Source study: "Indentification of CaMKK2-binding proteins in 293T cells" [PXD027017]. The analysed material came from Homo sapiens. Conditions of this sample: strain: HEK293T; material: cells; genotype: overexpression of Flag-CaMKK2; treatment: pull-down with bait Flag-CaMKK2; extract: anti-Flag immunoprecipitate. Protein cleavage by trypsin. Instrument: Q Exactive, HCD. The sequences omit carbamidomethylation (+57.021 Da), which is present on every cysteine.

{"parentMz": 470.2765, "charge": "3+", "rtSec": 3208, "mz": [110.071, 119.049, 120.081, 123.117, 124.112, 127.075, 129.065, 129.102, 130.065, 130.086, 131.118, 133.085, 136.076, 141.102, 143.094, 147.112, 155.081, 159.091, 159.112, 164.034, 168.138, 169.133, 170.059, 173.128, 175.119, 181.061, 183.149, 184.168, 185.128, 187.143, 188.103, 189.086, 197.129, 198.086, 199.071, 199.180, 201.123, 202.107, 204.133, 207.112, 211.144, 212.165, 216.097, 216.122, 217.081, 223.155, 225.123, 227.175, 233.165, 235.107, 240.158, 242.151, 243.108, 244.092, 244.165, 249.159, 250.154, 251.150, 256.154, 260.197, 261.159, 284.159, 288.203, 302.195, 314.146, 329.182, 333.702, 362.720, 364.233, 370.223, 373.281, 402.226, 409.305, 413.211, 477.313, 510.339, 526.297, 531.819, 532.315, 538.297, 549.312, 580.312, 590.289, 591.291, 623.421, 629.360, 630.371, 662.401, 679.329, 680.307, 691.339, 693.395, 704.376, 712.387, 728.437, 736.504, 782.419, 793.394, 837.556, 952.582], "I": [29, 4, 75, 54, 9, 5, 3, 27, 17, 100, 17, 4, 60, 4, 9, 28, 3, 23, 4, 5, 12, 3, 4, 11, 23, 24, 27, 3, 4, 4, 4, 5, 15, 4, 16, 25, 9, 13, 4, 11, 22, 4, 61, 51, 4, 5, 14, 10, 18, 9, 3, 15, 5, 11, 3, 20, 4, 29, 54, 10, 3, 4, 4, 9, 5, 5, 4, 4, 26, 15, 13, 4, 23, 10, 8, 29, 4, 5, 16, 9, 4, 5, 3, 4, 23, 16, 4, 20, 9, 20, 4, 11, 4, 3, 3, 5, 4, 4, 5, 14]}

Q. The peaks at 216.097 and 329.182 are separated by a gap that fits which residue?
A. Subtraction gives 113.085, which matches the residue mass of leucine or isoleucine (L/I) (113.084).

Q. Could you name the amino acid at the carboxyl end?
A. Lysine, i.e. K.

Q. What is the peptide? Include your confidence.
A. SQLQDTLIHLIK
Conf.: 0.99
Competing matches: none close

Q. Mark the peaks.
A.
| m/z | ion |
|---|---|
| 110.071 | immonium H |
| 129.102 | y1-H2O+ |
| 130.086 | y1-NH3+ |
| 147.112 | y1+ |
| 187.143 | y3++ |
| 188.103 | a2+ |
| 198.086 | b2-H2O+ |
| 199.071 | b2-NH3+ |
| 216.097 | b2+ |
| 260.197 | y2+ |
| 329.182 | b3+ |
| 364.233 | int LIH |
| 373.281 | y3+ |
| 510.339 | y4+ |
| 531.819 | y9-H2O++ |
| 532.315 | y9-NH3++ |
| 623.421 | y5+ |
| 736.504 | y6+ |
| 837.556 | y7+ |
| 952.582 | y8+ |

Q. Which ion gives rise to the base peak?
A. That's y1-NH3+ at m/z 130.086, in other words the last residue (K), charge 1+ after loss of ammonia.